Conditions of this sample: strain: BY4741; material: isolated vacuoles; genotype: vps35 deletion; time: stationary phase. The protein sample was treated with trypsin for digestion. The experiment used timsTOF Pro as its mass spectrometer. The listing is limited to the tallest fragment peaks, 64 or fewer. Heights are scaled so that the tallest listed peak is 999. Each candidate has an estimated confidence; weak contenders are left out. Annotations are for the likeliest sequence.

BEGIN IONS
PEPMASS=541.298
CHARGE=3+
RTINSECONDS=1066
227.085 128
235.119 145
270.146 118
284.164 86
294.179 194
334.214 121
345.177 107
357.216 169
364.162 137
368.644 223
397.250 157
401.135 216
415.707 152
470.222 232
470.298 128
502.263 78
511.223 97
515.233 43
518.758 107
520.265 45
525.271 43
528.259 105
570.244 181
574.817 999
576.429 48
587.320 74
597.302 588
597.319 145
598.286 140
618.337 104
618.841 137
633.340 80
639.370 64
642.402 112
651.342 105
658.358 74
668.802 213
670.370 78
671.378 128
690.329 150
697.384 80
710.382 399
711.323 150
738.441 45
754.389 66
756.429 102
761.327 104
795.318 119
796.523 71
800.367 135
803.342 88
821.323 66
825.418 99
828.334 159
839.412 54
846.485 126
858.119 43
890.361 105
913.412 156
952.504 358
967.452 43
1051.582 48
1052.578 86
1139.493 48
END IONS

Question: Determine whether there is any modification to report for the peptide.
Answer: No, nothing to report.

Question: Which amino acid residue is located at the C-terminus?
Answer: Residue: lysine (K).

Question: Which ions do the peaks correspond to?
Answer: y10++ = 574.82; y5 = 597.30; y6 = 710.38; y8 = 952.50; int. PHE = 364.16; y11++ 13C = 618.84; b3-H2O = 270.15; y3-H2O = 345.18; y11++ = 618.34; b7 = 670.37; y7 = 839.41; y9 = 1051.58

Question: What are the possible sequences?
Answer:
1. SSLVSPVLEIPHESK, probability 99%

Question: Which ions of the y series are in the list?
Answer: y5, y6, y7, y8, y9, y10 and y11.

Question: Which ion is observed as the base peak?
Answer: m/z 574.817 is identified as y10++, representing the last 10 residues (PVLEIPHESK), charge 2+.